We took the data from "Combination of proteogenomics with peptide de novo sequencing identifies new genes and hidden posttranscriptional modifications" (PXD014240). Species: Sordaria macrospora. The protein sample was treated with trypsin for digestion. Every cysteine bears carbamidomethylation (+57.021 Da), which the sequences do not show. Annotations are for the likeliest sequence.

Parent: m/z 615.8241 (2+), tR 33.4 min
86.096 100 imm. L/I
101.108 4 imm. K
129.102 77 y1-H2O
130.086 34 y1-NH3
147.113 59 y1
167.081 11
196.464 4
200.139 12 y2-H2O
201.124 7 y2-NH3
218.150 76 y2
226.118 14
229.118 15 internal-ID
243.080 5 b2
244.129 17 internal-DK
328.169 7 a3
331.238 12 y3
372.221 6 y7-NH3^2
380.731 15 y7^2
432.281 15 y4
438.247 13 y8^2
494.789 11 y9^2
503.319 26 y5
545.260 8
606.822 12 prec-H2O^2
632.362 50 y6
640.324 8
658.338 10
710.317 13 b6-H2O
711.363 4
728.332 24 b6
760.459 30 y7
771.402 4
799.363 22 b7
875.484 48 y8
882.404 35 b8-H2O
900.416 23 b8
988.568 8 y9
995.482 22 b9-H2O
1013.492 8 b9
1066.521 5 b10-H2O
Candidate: [Gln->pyro-Glu]-QMIDKEATIAK (0.99)
Modified residues: cyclisation to pyroglutamate on the N-terminus
Monoisotopic mass: 1229.6326 Da
Precursor mass error: +0.9 ppm
Explained intensity: 93%
Backbone bonds with an ion: 9 of 10
Organism: Sordaria macrospora